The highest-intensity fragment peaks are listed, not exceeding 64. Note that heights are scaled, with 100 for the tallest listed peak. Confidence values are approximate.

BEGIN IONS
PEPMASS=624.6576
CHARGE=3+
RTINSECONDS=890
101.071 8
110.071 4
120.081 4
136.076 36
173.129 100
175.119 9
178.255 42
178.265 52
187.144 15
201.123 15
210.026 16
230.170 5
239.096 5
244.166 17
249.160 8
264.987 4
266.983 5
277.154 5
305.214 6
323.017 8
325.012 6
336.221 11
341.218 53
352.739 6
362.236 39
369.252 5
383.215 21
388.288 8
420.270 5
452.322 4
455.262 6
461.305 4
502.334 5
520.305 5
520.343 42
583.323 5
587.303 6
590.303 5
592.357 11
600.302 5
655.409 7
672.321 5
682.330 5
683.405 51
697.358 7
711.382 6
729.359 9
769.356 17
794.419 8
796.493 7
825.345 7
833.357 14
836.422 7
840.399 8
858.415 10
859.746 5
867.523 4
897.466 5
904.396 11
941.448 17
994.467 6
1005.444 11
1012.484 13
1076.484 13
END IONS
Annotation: 175.12: y1, 383.22: y3, 833.36: y7, 904.40: y8, 1005.44: y9, 1076.48: y10, 520.34: b2, 683.41: b3, 796.49: b4, 867.52: b5, 520.31: b7++, 682.33: y6-CH4SO, 769.36: y7-CH4SO, 840.40: y8-CH4SO, 941.45: y9-CH4SO, 1012.48: y10-CH4SO, 502.33: b2-H2O, 655.41: a3, 110.07: imm(H), 136.08: imm(Y), 305.21: cleaved tag
Match: SK[TMTpro]YLATASTM[Oxidation]DHAR
Confidence in the match: secure, 99%
Modified residues: a TMTpro tag on K2 and oxidation on M10
Elemental formula: C73[13C]7H131N21[15N]2O26S
Calculated monoisotopic mass: 1870.9532 Da
Precursor mass error: -1.2 ppm
Intensity explained: 35%
Bond coverage: 8 of 13
Measured neutral mass: 1870.951 Da
Order not fixed by the main ion series: S1-K2, S8-D11, H12-A13

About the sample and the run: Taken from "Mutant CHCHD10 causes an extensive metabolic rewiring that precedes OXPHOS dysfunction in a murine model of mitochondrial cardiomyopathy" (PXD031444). Sample species: Mus musculus. Sample conditions: material: heart. The protease here was trypsin. Setup: Orbitrap Fusion Lumos, HCD.